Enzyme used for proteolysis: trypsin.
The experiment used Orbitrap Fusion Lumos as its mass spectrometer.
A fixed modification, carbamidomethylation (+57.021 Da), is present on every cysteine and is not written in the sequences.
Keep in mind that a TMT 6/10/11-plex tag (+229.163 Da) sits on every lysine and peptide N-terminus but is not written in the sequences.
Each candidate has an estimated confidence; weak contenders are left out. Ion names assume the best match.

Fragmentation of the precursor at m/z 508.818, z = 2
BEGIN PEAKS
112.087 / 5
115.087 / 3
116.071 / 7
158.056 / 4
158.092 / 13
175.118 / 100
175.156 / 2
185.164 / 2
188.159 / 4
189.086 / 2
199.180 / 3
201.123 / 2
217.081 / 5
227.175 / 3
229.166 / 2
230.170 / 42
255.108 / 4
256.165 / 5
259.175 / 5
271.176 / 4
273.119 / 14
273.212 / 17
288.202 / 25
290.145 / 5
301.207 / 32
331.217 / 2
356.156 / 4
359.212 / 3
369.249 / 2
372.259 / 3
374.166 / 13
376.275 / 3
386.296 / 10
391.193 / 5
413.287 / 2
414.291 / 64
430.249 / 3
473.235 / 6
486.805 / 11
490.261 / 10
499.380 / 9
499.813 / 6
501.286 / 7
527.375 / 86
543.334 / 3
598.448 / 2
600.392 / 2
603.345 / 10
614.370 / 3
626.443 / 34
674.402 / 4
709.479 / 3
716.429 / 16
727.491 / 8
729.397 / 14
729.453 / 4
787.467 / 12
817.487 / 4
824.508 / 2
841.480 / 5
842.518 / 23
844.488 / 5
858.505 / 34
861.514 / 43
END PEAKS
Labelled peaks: 175.118: y(1) +R, 290.145: y(2) +D, 391.193: y(3) +T, 490.261: y(4) +V, 603.345: y(5) +I, 716.429: y(6) +L, 301.207: b(1) +A, 414.291: b(2) +L, 527.375: b(3) +I, 626.443: b(4) +V, 727.491: b(5) +T, 842.518: b(6) +D, 158.092: y(1)-NH3, 273.119: y(2)-NH3, 374.166: y(3)-NH3, 473.235: y(4)-NH3, 709.479: b(5)-H2O, 824.508: b(6)-H2O, 273.212: a(1), 386.296: a(2), 499.380: a(3), 598.448: a(4), 499.813: precursor-H2O++, 189.086: internal TD-CO, 199.180: internal LI-CO, 201.123: internal VT, 217.081: internal TD, 227.175: internal LI, 112.087: R-NH3 immonium, 230.170: intact tag
Leading candidate: ALIVTDR (prob. 99%)
PTMs: only the fixed ones; Molecular formula: C42[13C]4H82N11[15N]O13; Intensity explained: 70%; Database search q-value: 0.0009; Stretches of unproven order: none